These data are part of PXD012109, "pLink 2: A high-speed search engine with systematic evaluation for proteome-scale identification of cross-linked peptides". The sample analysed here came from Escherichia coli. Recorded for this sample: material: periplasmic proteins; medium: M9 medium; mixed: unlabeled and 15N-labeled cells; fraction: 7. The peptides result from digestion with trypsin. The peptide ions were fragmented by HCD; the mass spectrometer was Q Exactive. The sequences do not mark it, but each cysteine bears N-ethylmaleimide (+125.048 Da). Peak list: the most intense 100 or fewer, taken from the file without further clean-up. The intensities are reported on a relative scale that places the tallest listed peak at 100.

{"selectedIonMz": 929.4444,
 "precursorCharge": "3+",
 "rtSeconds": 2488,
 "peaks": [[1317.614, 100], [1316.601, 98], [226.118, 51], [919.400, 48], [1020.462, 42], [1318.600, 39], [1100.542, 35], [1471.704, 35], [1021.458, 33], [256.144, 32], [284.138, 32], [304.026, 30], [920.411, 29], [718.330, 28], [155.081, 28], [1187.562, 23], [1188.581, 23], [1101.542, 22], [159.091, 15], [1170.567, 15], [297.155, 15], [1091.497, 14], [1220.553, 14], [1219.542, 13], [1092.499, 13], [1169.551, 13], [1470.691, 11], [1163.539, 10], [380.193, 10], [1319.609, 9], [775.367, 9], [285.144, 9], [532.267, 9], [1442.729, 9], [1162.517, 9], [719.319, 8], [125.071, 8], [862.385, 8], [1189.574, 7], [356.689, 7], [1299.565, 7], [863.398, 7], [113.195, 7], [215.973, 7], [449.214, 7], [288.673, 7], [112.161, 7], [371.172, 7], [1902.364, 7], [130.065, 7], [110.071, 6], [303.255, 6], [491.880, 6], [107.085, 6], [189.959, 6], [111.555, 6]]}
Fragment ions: 110.071 [immonium H], 155.081 [int PG], 159.091 [immonium W], 226.118 [int PGA], 256.144 [int PW-CO], 284.138 [int PW], 285.144 [int PW iso1], 297.155 [int PGAA], 449.214 [b4-H2O+], 532.267 [y4+], 718.330 [b6+], 775.367 [y7+], 862.385 [y8+], 919.400 [y9+], 920.411 [y9+ iso1], 1020.462 [y10+], 1021.458 [y10+ iso1], 1091.497 [y11+], 1092.499 [y11+ iso1], 1100.542 [b10+], 1101.542 [b10+ iso1], 1162.517 [y12+], 1169.551 [b11-H2O+], 1170.567 [b11-NH3+], 1187.562 [b11+], 1219.542 [y13+], 1220.553 [y24-NH3++], 1299.565 [y14-NH3+], 1316.601 [y14+], 1317.614 [y14+ iso1], 1470.691 [b13+]
Top hit: VETHNHPTAISPWPGAATGSGGEIRDE
Posterior probability: 90%
Modified residues: none; Chemical formula: C119H180N36O42; Matched intensity: 74%; Backbone bonds with an ion: 12 of 26; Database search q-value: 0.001; Protein match: Phosphoribosylformylglycinamidine synthase (purL, Q8XA46); Residues: 293-319